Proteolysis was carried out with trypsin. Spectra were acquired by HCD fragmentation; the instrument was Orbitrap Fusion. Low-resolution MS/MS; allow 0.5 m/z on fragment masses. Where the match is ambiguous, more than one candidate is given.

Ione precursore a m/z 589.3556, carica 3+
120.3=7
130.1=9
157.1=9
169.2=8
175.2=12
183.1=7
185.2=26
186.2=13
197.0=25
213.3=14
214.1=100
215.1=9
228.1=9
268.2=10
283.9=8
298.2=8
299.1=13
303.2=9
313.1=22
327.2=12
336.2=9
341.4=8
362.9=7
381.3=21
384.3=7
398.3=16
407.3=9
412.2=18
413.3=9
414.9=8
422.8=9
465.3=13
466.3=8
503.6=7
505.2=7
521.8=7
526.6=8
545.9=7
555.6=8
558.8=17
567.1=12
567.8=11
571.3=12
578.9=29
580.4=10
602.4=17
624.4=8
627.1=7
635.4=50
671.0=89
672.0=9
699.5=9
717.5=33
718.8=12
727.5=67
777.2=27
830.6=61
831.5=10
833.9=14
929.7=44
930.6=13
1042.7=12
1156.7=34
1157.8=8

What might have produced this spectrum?
VNVLALNLVLDDLAKR - secure

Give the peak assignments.
  214.1 b2
  671.0 y12++
  727.5 y13++
  830.6 y7
  635.4 y11++
  929.7 y8
  1156.7 y10
  717.5 y6
  578.9 y10++
  777.2 y14++
  313.1 b3
  602.4 y5
  833.9 y15++
  465.3 y8++
  930.6 y8 isotope
  1042.7 y9
  175.2 y1
  831.5 y7 isotope
  699.5 y6-H2O
  303.2 y2
  157.1 y1-H2O or b3++
  1157.8 y10 isotope
  362.9 b7++
  521.8 y9++

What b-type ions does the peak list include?
b2, b3 and b7.

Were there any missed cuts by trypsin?
It contains 1, located after K15.